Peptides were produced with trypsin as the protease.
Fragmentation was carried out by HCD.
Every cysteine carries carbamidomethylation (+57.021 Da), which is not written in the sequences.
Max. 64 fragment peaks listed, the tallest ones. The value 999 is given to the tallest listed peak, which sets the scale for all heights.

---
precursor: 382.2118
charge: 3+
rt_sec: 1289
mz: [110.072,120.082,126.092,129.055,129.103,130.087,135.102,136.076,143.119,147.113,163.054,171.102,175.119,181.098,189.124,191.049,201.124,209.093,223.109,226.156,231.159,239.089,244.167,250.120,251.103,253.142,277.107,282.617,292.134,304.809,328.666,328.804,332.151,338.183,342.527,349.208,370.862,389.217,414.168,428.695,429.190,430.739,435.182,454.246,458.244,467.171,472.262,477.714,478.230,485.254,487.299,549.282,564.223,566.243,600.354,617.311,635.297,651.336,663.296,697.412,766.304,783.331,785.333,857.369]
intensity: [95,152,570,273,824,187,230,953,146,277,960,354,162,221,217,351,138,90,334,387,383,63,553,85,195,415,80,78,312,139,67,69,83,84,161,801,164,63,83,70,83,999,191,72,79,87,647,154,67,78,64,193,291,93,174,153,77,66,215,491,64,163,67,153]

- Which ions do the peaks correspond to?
  y1-H2O (129.103), y1-NH3 (130.087), Imm-Y (136.076), y1 (147.113), y2-H2O (226.156), y2 (244.167), y6++ (349.208), YPK internal (389.217), y7++ (430.739), y4-H2O (454.246), y4 (472.262), y5 (600.354), y6 (697.412)

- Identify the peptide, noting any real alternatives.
  NGLYPKPMPK
ID confidence: confident
Close rivals: none

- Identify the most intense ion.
  m/z 430.739, ion y7++, the last 7 residues (YPKPMPK), charge 2+.

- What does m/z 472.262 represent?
  The peak at m/z 472.262 is y4: the last 4 residues (PMPK), charge 1+.